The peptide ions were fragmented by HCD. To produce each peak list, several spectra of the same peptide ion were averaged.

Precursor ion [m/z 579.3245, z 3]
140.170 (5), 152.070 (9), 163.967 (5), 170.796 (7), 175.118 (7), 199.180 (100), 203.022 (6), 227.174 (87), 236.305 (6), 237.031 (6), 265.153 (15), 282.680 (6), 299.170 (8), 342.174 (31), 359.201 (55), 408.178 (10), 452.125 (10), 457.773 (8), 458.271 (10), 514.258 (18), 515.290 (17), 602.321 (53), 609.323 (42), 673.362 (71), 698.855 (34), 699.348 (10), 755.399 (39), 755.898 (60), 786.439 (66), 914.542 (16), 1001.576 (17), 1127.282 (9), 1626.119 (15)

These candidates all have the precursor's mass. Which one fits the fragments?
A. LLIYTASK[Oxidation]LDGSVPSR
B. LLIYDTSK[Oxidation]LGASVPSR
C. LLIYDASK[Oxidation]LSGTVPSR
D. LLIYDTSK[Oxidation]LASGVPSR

D.

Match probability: 0.99
Peak annotations:
y1	175.118
a2	199.180
b2	227.174
y3-NH3	342.174
y3	359.201
y4	458.271
y5	515.290
y6	602.321
y7	673.362
y13²⁺	698.855
y13²⁺+i	699.348
y14²⁺	755.399
y14²⁺+i	755.898
y8	786.439